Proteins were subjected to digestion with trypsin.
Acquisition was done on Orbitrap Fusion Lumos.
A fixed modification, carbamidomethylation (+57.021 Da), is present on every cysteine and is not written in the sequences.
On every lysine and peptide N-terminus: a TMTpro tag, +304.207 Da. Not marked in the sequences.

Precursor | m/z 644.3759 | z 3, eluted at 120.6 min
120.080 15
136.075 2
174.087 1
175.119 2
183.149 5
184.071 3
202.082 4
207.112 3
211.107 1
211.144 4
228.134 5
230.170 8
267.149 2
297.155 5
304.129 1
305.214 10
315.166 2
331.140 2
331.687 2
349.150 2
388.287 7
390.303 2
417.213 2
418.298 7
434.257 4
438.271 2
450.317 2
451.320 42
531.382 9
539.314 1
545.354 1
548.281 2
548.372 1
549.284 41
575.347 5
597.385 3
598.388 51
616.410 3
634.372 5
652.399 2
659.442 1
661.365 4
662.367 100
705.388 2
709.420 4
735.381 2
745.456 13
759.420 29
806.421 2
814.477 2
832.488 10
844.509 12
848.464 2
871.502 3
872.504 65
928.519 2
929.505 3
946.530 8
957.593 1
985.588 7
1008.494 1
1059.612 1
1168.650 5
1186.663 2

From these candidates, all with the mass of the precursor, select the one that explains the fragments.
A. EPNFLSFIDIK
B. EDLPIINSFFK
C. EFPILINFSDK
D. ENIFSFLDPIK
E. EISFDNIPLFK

(B)
b and y ions matched: 2 for A, 13 for B, 2 for C, 2 for D and 4 for E.

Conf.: almost certain, 99%
Interpreted peaks:
- immonium F, 120.080
- NS-CO internal, 174.087
- LP-CO internal, 183.149
- NS-H2O internal, 184.071
- NS internal, 202.082
- LP internal, 211.144
- IN internal, 228.134
- INS-H2O internal, 297.155
- intact tag, 305.214
- INS internal, 315.166
- NSF-H2O internal, 331.140
- NSF internal, 349.150
- b1, 434.257
- PIIN internal, 438.271
- y1, 451.320
- b2, 549.284
- y2, 598.388
- a3, 634.372
- b3, 662.367
- y3, 745.456
- b4, 759.420
- y4-H2O, 814.477
- y4, 832.488
- a5, 844.509
- b5, 872.504
- y5-H2O, 928.519
- y5-NH3, 929.505
- y5, 946.530
- a6, 957.593
- b6, 985.588
- y6, 1059.612
- b8-H2O, 1168.650
- b8, 1186.663